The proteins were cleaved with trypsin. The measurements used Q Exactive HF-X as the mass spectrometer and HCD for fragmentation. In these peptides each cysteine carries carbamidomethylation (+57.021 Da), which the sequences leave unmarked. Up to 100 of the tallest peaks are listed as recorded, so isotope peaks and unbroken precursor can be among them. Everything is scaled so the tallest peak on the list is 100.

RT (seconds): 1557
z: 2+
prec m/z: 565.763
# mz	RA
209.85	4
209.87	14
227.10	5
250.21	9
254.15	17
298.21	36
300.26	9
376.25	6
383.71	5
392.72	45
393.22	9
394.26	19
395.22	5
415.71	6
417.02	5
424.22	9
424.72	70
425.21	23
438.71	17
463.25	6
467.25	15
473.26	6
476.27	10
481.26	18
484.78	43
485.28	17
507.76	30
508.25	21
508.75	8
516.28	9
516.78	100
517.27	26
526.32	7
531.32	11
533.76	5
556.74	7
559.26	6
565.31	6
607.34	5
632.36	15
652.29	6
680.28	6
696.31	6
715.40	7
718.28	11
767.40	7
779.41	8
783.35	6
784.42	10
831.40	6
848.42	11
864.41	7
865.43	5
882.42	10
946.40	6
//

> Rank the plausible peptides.
1. ALS(+79.97)M(+15.99)THGSVK(+4.03) (confidence 99%)

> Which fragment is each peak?
* 250.21 = y2
* 394.26 = y4
* 531.32 = y5
* 632.36 = y6
* 779.41 = y7
* 946.40 = y8
* 376.25 = y4-H2O
* 715.40 = y7-CH4SO
* 848.42 = y8-H3PO4
* 424.72 = y8-H3PO4 2+
* 481.26 = y9-H3PO4 2+
* 254.15 = b3-H3PO4
* 696.31 = b7-H3PO4
* 783.35 = b8-H3PO4
* 882.42 = b9-H3PO4
* 516.78 = p-H3PO4 2+
* 533.76 = p-CH4SO 2+
* 425.21 = y8-H3PO4 2+ isotope
* 517.27 = p-H3PO4 2+ isotope

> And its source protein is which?
Sodium-dependent phosphate transporter 2 (SLC20A2, Q08357), residues 314 to 323.

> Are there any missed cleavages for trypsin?
None present.

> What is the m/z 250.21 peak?
The m/z 250.21 peak is y2, meaning the last 2 residues (VK), charge 1+.